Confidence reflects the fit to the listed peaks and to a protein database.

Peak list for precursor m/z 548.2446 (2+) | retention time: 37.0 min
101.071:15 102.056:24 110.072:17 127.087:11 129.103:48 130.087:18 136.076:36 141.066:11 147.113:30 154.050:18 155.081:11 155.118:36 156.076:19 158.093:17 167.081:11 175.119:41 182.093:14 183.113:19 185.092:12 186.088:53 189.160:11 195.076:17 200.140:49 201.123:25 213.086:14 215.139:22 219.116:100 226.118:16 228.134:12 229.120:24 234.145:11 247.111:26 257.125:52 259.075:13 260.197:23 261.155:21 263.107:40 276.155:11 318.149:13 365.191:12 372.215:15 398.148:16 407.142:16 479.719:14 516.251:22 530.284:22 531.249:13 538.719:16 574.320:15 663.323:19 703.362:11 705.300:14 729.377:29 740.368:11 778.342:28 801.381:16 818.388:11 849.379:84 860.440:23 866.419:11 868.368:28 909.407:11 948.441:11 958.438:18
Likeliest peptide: M[Oxidation]VADEC[Carbamidomethyl]LNK (0.99)
Modifications: oxidation on M1 and carbamidomethylation on C6 | Molecular formula: C43H74N12O17S2 | Calculated monoisotopic mass: 1094.4736 Da | Error: +0.9 ppm | Bond coverage: 5 of 8 | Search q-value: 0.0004 | Measured neutral mass: 1094.475 Da | Residues whose order the peaks leave open: D4-L7
Ions assigned: 102.056 (immonium E), 129.103 (y1-H2O), 130.087 (y1-NH3), 147.113 (y1), 183.113 (b2-CH4SO), 219.116 (a2), 247.111 (b2), 261.155 (y2), 318.149 (b3), 778.342 (y6), 849.379 (y7), 948.441 (y8)

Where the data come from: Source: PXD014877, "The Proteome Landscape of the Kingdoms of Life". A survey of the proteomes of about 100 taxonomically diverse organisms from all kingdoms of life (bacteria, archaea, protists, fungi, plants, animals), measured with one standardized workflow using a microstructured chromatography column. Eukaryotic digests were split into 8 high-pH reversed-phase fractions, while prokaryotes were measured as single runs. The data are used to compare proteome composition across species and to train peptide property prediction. Automated in-StageTip (PreOmics iST) lysis, reduction and alkylation at 95 °C, trypsin/LysC digestion; eukaryotic peptides fractionated into 8 high-pH reversed-phase fractions; nanoLC on uPAC micropillar columns, label-free DDA on Q Exactive HF-X. Sample conditions: organism: Gallus gallus; fraction: high-pH fraction 7. Proteins were cut into peptides with trypsin. For these spectra the fragmentation method was HCD.